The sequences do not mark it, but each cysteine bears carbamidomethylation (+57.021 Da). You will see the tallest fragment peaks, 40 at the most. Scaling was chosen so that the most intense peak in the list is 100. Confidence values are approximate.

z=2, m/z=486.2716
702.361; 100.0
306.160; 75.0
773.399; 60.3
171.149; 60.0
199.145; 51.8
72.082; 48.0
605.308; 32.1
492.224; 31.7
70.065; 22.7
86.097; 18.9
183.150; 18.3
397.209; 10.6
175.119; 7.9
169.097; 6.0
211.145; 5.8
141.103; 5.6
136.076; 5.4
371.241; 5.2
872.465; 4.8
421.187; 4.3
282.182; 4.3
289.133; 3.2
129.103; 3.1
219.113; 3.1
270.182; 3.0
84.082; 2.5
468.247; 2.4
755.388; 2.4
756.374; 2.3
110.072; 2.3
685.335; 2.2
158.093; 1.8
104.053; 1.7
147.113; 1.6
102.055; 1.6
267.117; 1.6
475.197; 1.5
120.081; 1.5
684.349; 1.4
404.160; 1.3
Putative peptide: VVAPIADMR [very strong]
Formula: C42H74N12O12S | Theoretical neutral mass: 970.5270 Da | Cleavages seen: 8 of 8 | Order not shown by the fragments: none
Fragment assignments: 70.065 = P immonium, 72.082 = V immonium, 86.097 = L/I immonium, 104.053 = M immonium, 141.103 = internal-AP-CO, 158.093 = y1-NH3, 169.097 = internal-AP, 171.149 = a2, 175.119 = y1, 183.150 = internal-PI-CO, 199.145 = b2, 211.145 = internal-PI, 270.182 = b3, 282.182 = internal-API, 289.133 = y2-NH3, 306.160 = y2, 397.209 = internal-PIAD, 404.160 = y3-NH3, 421.187 = y3, 475.197 = y4-NH3, 492.224 = y4, 605.308 = y5, 684.349 = y6-H2O, 685.335 = y6-NH3, 702.361 = y6, 755.388 = y7-H2O, 756.374 = y7-NH3, 773.399 = y7, 872.465 = y8

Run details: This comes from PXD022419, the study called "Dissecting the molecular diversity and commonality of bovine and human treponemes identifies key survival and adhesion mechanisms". Experimental condition: organism: Treponema phagedenis; material: cell pellet. enzyme=trypsin. Instrument: Q Exactive.